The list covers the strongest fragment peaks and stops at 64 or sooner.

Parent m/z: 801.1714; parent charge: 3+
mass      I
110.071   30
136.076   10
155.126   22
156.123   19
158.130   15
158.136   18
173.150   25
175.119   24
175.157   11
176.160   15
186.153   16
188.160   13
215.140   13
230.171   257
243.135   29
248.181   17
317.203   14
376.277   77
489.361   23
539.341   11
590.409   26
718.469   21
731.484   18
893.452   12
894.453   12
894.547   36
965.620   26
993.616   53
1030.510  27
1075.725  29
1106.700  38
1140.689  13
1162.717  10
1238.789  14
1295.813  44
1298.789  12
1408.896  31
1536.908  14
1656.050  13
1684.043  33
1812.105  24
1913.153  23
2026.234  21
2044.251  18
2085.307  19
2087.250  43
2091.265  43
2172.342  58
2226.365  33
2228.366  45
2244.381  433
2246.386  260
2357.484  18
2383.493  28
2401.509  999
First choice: [TMT6plex]-SGK[TMT6plex]YVLGYK[TMT6plex]QTLK[TMT6plex], 99%
PTMs: a TMT 6/10/11-plex tag on the N-terminus, a TMT 6/10/11-plex tag on K3, a TMT 6/10/11-plex tag on K9 and a TMT 6/10/11-plex tag on K13
Chemical formula: C101[13C]16H193N21[15N]4O27
Theoretical neutral mass: 2400.4916 Da
Precursor mass error: +0.3 ppm
Matched intensity: 58%
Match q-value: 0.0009
Species: Homo sapiens
Neutral mass: 2400.492 Da
Stretches of unproven order: G2-K3
Fragment annotation: 136.076 [Imm-Y] | 230.171 [cleaved tag] | 317.203 [b1] | 376.277 [y1] | 489.361 [y2] | 590.409 [y3] | 718.469 [y4] | 731.484 [b3] | 894.547 [b4] | 965.620 [a5] | 993.616 [b5] | 1075.725 [y5] | 1106.700 [b6] | 1238.789 [y6] | 1295.813 [y7] | 1408.896 [y8] | 1656.050 [a9] | 1684.043 [b9] | 1812.105 [b10] | 1913.153 [b11] | 2026.234 [b12] | 2085.307 [y12] | 2401.509 [prec]

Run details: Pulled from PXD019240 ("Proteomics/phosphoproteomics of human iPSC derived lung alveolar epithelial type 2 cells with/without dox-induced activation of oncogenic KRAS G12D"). The sample was prepared from Homo sapiens. Recorded for this sample: strain: iPSC line with NKX2-1 GFP and SFTPC tdTomato reporters; material: iPSC-derived alveolar epithelial type 2 cells; genotype: doxycycline-inducible KRAS G12D in AAVS1; extract: whole proteome; tmt mix: doxycycline vs vehicle. Protease for the digest: trypsin. Instrument of acquisition: Q Exactive HF-X. The peak lists were processed by MaxQuant, which moves fragments of known charge to their 1+ m/z.